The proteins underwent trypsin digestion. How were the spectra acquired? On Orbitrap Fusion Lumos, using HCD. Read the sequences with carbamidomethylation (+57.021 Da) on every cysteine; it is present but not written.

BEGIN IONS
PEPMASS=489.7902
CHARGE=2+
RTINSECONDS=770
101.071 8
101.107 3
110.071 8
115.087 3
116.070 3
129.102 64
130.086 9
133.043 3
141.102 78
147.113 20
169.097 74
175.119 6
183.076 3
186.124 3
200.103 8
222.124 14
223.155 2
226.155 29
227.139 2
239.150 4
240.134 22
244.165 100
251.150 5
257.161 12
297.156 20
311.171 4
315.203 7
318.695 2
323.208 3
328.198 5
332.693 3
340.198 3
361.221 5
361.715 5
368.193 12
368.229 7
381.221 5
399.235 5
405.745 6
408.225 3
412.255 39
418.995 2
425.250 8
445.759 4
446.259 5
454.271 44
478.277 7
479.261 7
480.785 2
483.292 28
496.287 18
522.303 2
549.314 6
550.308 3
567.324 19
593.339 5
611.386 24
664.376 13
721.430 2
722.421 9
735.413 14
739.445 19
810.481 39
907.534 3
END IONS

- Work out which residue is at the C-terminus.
  It is lysine (K).

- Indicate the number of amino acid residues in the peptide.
  It has 10 residues.

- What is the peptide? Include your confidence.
  1) APAQKAPAPK - 0.99

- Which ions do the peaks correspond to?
  147.113 (y1) | 244.165 (y2) | 315.203 (y3) | 412.255 (y4) | 483.292 (y5) | 611.386 (y6) | 739.445 (y7) | 810.481 (y8) | 405.745 (y8++) | 907.534 (y9) | 454.271 (y9++) | 169.097 (b2) | 240.134 (b3) | 368.193 (b4) | 496.287 (b5) | 567.324 (b6) | 664.376 (b7) | 332.693 (b7++) | 735.413 (b8) | 129.102 (y1-H2O) | 130.086 (y1-NH3) | 226.155 (y2-H2O) | 227.139 (y2-NH3) | 722.421 (y7-NH3) | 361.715 (y7-NH3++) | 445.759 (y9-NH3++) | 222.124 (b3-H2O) | 478.277 (b5-H2O) | 479.261 (b5-NH3) | 549.314 (b6-H2O) | 408.225 (b9-NH3++) | 141.102 (a2) | 340.198 (a4) | 480.785 (p-H2O++) | 200.103 (internal-AQ) | 257.161 (internal-QK) | 297.156 (internal-PAQ) | 328.198 (internal-AQK) | 368.229 (internal-KAPA) | 399.235 (internal-AQKA) | 425.250 (internal-PAQK) | 593.339 (internal-PAQKAP) | 101.071 (imm(Q)) | 101.107 (imm(K))